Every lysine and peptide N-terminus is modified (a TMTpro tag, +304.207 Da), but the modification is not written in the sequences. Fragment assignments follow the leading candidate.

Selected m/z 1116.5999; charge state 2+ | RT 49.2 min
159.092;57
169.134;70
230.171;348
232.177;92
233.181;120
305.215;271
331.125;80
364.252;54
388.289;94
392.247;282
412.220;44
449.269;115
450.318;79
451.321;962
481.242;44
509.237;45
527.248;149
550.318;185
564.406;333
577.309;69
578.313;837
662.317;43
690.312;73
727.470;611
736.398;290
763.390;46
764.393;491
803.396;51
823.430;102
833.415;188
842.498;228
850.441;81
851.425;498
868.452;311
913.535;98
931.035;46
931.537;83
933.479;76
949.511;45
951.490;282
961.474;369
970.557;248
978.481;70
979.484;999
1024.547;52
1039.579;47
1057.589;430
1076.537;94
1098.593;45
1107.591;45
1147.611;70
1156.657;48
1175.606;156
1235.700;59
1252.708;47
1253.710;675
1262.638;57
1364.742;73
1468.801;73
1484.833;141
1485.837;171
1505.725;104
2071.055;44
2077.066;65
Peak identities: b6 = 979.48; y1 = 451.32; b3 = 578.31; y9 = 1253.71; y3 = 727.47; b5 = 851.43; b4 = 764.39; y7 = 1057.59; b6-18 = 961.47; y2 = 564.41; a4 = 736.40; b1 = 392.25; a6 = 951.49; whole tag = 305.22; y6 = 970.56; y4 = 842.50; b5-18 = 833.42; a3 = 550.32; b8 = 1175.61; internal PVSGAD = 527.25; b2 = 449.27; b12 = 1505.73; a5 = 823.43; y5 = 913.54; b7 = 1076.54; internal SGAD = 331.13; y11 = 1468.80; y10-17 = 1364.74; a8 = 1147.61; y9-18 = 1235.70; W immonium = 159.09; b9 = 1262.64; a1 = 364.25; y8 = 1156.66; y7-18 = 1039.58; p-18^2 = 1107.59; internal SQPV = 412.22
Candidate sequences:
#1 SGEWSQPVSGADYLK	secure
Mods: only the fixed ones
Formula: C88[13C]14H156N20[15N]4O31
Calculated mass: 2231.1719 Da
Precursor error: +6.0 ppm
Explained intensity: 80%
Protein's organism: Mus musculus
Order not shown by the fragments: none

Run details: Sampled organism(s): Mus musculus. Sample details: run type: fraction series; material: liver; fraction: 40. Digestion of the proteins employed trypsin. The instrument was Orbitrap Exploris 480, and the fragmentation method was HCD.